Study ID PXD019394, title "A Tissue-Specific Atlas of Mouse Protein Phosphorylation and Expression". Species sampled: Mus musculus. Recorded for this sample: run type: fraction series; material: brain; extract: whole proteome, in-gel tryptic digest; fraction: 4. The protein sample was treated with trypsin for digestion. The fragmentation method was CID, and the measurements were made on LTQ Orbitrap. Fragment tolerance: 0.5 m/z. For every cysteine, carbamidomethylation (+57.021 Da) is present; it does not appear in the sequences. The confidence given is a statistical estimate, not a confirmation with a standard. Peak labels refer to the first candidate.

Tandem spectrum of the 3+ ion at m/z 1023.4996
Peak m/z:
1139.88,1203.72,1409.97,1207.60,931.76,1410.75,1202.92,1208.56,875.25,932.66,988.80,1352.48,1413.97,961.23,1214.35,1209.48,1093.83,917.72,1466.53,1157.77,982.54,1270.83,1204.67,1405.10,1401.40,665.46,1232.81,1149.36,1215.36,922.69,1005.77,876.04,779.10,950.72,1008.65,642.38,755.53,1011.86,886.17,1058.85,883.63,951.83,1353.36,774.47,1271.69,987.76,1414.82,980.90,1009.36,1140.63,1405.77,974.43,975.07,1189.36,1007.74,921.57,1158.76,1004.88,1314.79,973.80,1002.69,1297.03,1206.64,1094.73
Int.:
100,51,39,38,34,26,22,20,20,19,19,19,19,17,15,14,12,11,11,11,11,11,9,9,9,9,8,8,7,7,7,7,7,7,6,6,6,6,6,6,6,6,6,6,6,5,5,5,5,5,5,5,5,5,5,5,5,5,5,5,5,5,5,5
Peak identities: 665.46 (y5) | 982.54 (y8) | 1207.60 (y10) | 950.72 (y16 2+) | 1007.74 (y17 2+) | 1093.83 (y19 2+) | 1157.77 (y20 2+) | 1214.35 (y21 2+) | 1270.83 (y22 2+) | 1352.48 (y23 2+) | 1409.97 (y24 2+) | 1466.53 (y25 2+) | 642.38 (b5) | 755.53 (b6) | 883.63 (b7) | 931.76 (b16 2+) | 1202.92 (b21 2+) | 875.25 (y15 2+ or b15 2+) | 1208.56 (y10 M+1)
ID: HLDYLIQATNETNVNIPQMADTLFER plus a sodium ion in place of a proton (+21.982 Da), site not determined (0.90)
Species: Mus musculus
Precursor neutral mass: 3067.477 Da